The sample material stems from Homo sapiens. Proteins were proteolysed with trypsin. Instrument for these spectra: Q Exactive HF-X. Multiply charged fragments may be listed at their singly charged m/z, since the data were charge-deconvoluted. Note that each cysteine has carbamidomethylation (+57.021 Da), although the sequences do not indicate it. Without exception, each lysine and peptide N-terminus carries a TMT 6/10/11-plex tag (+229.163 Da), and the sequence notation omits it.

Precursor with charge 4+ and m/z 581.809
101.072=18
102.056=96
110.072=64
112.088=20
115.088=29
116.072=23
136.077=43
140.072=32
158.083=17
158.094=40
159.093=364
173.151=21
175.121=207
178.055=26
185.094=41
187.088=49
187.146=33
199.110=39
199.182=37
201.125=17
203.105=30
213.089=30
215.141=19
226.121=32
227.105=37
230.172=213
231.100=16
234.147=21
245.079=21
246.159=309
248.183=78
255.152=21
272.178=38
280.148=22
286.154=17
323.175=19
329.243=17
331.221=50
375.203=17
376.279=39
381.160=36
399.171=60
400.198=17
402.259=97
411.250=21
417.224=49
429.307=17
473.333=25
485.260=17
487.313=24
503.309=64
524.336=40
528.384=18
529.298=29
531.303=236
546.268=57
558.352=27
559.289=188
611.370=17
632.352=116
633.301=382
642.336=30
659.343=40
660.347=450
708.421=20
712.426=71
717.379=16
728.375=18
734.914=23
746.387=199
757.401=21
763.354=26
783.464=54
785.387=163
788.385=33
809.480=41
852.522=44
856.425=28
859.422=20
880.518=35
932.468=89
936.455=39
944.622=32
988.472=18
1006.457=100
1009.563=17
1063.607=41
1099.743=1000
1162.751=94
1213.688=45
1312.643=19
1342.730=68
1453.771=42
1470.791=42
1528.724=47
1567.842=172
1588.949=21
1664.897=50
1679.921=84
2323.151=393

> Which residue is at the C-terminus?
Arginine, written R.

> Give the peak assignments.
175.121 → y1
246.159 → y2
559.289 → y5
280.148 → y5²⁺
785.387 → y7
856.425 → y8
1213.688 → y9
1342.730 → y10
1470.791 → y11
1567.842 → y12
1664.897 → y13
331.221 → b1
402.259 → b2
531.303 → b3
660.347 → b4
757.401 → b5
734.914 → b9²⁺
158.094 → y1-NH3
1453.771 → y11-NH3
642.336 → b4-H2O
503.309 → a3
632.352 → a4
323.175 → int PPQ
558.352 → int EKA
712.426 → int PQEK
783.464 → int PQEKA
809.480 → int PPQEK
880.518 → int PPQEKA
101.072 → imm Q
102.056 → imm E
112.088 → imm R-NH3
230.172 → tag ion

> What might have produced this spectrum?
TAEEPPQEKAPEPTDAR, confident

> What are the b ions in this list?
b1, b2, b3, b4, b5 and b9.